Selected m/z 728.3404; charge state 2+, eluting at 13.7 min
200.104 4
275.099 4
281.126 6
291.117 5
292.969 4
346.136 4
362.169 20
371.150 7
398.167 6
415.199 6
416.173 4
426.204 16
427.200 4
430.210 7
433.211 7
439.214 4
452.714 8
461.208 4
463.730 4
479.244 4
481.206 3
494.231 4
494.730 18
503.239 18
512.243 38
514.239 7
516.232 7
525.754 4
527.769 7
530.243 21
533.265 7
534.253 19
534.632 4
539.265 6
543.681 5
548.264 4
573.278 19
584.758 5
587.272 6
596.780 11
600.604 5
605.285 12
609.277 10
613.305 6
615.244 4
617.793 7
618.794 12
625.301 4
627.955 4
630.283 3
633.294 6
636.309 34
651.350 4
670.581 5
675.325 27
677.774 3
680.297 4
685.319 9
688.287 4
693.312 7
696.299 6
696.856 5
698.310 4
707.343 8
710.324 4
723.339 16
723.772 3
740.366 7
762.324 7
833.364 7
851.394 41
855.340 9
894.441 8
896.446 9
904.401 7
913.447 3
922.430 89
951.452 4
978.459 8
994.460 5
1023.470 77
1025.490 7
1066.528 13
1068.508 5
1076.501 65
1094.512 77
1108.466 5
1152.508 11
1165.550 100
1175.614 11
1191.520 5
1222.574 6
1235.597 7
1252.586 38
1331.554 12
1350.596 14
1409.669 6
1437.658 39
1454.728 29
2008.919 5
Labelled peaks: y4 (362.169) | y5 (433.211) | y6 (534.253) | y7 (605.285) | y11 (978.459) | b6 (636.309) | b7 (723.339) | b8 (851.394) | b8++ (426.204) | b9 (922.430) | b10 (1023.470) | b10++ (512.243) | b11 (1094.512) | b12 (1165.550) | b13 (1252.586) | y5-H2O (415.199) | y5-NH3 (416.173) | y6-H2O (516.232) | y7-H2O (587.272) | b4-NH3 (461.208) | b9-H2O++ (452.714) | b10-H2O++ (503.239) | b11-H2O (1076.501) | b13-H2O++ (617.793) | a9 (894.441) | a11 (1066.528) | internal-QA (200.104)
Interpretation: SRAYSASQATAASNA
Confidence: very high
Mods: none | Elemental formula: C58H94N20O24 | Precursor error: -6.0 ppm | Bonds covered: 9 of 14 | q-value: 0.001 | Precursor neutral mass: 1454.666 Da | Peptide ends: one end was not made by the enzyme

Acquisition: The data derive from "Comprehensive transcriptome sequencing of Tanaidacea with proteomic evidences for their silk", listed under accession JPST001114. Species of origin: Zeuxo ezoensis. Proteins were subjected to digestion with trypsin. The mass spectrometer used for acquisition was timsTOF Pro.